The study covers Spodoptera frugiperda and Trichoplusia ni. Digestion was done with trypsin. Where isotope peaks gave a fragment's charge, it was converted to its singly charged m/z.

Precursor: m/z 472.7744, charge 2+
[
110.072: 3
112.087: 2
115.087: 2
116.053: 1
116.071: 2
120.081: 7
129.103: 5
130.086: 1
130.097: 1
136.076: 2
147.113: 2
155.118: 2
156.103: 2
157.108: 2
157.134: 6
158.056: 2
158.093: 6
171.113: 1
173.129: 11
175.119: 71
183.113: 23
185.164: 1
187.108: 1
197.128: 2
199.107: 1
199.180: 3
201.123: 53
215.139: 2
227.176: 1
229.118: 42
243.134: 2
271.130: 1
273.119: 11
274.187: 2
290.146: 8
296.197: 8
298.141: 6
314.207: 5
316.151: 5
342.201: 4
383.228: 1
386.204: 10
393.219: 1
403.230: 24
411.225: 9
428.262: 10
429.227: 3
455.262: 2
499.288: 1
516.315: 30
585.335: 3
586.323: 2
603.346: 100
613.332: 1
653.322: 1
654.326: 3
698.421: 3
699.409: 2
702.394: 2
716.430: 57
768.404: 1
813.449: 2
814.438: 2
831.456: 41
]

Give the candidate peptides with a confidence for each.
#1 LDISIIDR (0.99)

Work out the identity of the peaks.
112.09 is imm(R-NH3), 157.11 is y1-H2O, 158.09 is y1-NH3, 175.12 is y1, 199.18 is II-CO internal, 201.12 is a2, 227.18 is II internal, 229.12 is b2, 273.12 is y2-NH3, 290.15 is y2, 298.14 is DIS-H2O internal, 314.21 is a3, 316.15 is DIS internal, 342.20 is b3, 386.20 is y3-NH3, 403.23 is y3, 411.23 is b4-H2O, 499.29 is y4-NH3, 516.32 is y4, 585.34 is y5-H2O, 586.32 is y5-NH3, 603.35 is y5, 698.42 is y6-H2O, 699.41 is y6-NH3, 716.43 is y6, 813.45 is y7-H2O, 814.44 is y7-NH3, 831.46 is y7

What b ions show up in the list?
b2 and b3.

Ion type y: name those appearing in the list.
y1, y2, y3, y4, y5, y6 and y7.